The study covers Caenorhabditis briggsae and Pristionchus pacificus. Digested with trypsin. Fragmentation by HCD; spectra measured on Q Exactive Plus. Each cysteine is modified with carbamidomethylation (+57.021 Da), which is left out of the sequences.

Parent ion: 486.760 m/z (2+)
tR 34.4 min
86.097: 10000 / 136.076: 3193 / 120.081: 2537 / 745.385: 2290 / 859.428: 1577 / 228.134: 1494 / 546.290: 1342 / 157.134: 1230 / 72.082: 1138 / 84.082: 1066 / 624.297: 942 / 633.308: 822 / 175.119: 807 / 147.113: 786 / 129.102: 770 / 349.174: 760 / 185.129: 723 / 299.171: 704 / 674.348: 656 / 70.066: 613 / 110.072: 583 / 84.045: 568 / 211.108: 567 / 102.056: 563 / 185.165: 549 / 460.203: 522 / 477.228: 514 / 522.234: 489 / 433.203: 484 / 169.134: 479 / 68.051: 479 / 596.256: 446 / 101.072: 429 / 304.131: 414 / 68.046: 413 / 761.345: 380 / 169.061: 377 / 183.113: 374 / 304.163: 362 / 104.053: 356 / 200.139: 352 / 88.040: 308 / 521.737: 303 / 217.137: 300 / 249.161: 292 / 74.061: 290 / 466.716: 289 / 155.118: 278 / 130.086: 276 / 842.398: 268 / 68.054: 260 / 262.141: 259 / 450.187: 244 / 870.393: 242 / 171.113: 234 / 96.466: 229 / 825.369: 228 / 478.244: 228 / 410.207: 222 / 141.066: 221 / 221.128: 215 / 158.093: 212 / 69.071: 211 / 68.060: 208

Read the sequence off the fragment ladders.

Since the precursor at m/z 486.760 has charge 2+, its neutral mass is 971.505 Da.

Take water plus a proton (19.018) as the start and read the y series from the C-terminus:
y1 175.119: +156.101 = R
y2 304.163: +129.044 = E
y3 433.203: +129.040 = E
y4 546.290: +113.087 = L/I
y5 674.348: +128.058 = Q
y6 745.385: +71.037 = A
y7 859.428: +114.043 = N
Spacing between the final y ion and MH+: 113.08 = L/I

We read the b series from the N-terminus, starting from a proton (1.007):
b2 228.134: +227.127 = a gap that may be A + R, or L/I + N, or Q + V (this step gives no order)
b3 299.171: +71.037 = A

It matches INAQLEER, which is 971.504 Da by calculation. These steps cannot tell L from I.

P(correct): 99%
What each peak is: 175.119 y(1), 304.163 y(2), 433.203 y(3), 546.290 y(4), 674.348 y(5), 745.385 y(6), 859.428 y(7), 228.134 b(2), 299.171 b(3), 158.093 y(1)-NH3, 842.398 y(7)-NH3, 211.108 b(2)-NH3, 410.207 b(4)-NH3, 200.139 a(2), 478.244 prec-NH3(2+), 84.045 imm E-H2O, 86.097 imm L/I, 101.072 imm Q, 102.056 imm E